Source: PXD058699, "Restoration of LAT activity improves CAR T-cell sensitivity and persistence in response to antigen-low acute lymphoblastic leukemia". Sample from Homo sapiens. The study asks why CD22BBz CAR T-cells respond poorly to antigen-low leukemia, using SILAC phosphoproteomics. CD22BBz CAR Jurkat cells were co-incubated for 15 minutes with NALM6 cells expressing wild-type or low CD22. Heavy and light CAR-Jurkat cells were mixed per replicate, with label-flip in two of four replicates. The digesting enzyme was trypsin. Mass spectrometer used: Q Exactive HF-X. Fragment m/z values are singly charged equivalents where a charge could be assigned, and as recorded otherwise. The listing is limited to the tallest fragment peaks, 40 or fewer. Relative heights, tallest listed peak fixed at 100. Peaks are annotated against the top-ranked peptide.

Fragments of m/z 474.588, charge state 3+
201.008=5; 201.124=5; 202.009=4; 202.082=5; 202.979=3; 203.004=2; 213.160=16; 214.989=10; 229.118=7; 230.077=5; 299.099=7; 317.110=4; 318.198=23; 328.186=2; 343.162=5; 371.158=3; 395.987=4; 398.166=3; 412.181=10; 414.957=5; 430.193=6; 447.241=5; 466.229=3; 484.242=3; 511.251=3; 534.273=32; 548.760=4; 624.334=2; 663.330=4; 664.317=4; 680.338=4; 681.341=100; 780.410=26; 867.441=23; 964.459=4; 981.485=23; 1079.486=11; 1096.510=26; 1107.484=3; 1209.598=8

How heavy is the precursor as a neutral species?
The value is 1420.742 Da, the product of (m/z − 1.00728) and 3.

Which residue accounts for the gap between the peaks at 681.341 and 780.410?
The gap is 99.069, which matches valine (V), residue mass 99.068.

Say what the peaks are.
201.12 internal LD-CO; 202.08 internal NS; 213.16 b2; 229.12 internal LD; 230.08 internal DN; 299.10 internal DNS-H2O; 317.11 internal DNS; 318.20 y2; 328.19 internal VLD; 343.16 internal LDN; 430.19 internal LDNS; 447.24 y3; 534.27 y4; 548.76 y9²⁺; 624.33 b6-H2O; 663.33 y5-H2O; 664.32 y5-NH3; 681.34 y5; 780.41 y6; 867.44 y7; 964.46 y8-NH3; 981.49 y8; 1079.49 y9-NH3; 1096.51 y9; 1209.60 y10

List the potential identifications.
IVLDNSVFSEHR[+6.0201]
Conf.: secure

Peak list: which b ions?
b2.

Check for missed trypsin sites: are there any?
Zero missed sites.

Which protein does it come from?
Clathrin heavy chain 2 (CLTCL1, P53675), residues 1011 to 1022; number of other genes with the same peptide: 1.